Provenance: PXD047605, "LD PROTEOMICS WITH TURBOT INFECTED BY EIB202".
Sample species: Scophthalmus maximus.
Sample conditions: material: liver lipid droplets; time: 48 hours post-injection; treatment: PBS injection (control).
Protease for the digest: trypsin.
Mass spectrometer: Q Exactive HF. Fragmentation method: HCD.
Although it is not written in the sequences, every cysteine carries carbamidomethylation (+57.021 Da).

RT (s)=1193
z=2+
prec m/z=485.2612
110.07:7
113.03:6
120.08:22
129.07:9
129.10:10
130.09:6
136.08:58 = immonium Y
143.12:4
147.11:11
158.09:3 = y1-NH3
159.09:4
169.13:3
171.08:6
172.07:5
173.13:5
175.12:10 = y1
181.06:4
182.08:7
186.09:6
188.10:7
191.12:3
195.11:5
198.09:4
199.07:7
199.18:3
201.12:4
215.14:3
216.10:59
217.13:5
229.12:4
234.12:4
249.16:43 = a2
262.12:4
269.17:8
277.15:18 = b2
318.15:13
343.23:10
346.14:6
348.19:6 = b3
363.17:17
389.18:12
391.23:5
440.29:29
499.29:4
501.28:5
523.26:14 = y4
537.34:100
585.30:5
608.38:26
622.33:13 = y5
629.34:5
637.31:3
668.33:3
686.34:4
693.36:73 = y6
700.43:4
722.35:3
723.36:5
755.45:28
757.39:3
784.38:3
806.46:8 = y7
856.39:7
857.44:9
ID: YLAVANYR - very high
Mods: none
Molecular formula: C45H68N12O12
Theoretical neutral mass: 968.5080 Da
Mass error: -0.1 ppm
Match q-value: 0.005
Observed mass: 968.508 Da
Termini: one end was not made by the enzyme
Order taken from the database: A5-Y7